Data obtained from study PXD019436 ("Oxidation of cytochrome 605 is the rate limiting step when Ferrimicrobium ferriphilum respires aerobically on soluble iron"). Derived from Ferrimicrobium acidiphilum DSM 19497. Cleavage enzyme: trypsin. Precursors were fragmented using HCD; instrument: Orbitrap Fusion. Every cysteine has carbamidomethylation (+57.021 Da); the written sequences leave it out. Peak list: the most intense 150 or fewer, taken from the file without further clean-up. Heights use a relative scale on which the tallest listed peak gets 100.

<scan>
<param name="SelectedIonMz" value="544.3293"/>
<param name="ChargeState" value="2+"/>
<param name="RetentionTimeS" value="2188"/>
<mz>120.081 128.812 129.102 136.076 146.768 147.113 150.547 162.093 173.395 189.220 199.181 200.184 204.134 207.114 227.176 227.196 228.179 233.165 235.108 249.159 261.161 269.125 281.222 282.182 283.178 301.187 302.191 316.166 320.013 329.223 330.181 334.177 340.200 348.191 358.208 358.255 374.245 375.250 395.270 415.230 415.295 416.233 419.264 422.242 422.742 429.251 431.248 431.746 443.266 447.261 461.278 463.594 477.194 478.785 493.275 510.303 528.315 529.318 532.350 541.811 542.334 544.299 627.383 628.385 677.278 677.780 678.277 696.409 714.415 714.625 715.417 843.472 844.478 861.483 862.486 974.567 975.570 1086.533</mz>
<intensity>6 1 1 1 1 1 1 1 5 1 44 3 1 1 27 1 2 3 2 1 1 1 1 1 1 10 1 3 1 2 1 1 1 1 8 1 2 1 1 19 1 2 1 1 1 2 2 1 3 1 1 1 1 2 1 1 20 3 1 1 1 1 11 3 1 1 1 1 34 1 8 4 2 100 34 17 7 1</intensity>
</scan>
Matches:
  ILFSVLGGPGK - 99%
Modifications: none
Molecular formula: C52H86N12O13
Error: +0.3 ppm
Intensity explained: 93%
Cleavages seen: 10 of 10
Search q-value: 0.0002
From protein: Tyrosine phenol-lyase (tpl, A0A0D8FQH8)
Observed mass: 1086.644 Da
Residues the ladder does not order: none
Annotated peaks: 861.483 is y9, 199.181 is a2, 862.486 is y9 isotope, 714.415 is y8, 227.176 is b2, 528.315 is y6, 415.230 is y5, 974.567 is y10, 627.383 is y7, 301.187 is y3, 358.208 is y4, 715.417 is y8 isotope, 975.570 is y10 isotope, 120.081 is immonium F, 843.472 is y9-H2O, 529.318 is y6 isotope, 200.184 is a2 isotope, 316.166 is internal FSV-H2O, 628.385 is y7 isotope, 233.165 is internal LF-CO, 443.266 is b4-H2O, 235.108 is internal FS, 416.233 is y5 isotope, 228.179 is b2 isotope, 844.478 is y9-H2O isotope, 478.785 is y10-H2O(2+), 431.248 is y9(2+), 374.245 is b3, 261.161 is internal LF, 447.261 is internal LFSV, 283.178 is y3-H2O, 330.181 is internal LFS-H2O, 696.409 is y8-H2O, 129.102 is y1-H2O, 207.114 is internal FS-CO, 302.191 is y3 isotope, 431.746 is y9(2+) isotope, 204.134 is y2, 542.334 is b5-H2O, 461.278 is b4, 334.177 is internal FSV, 422.242 is y9-H2O(2+), 340.200 is y4-H2O, 147.113 is y1, 348.191 is internal LFS, 269.125 is internal GGPG, 375.250 is b3 isotope, 422.742 is y9-H2O(2+) isotope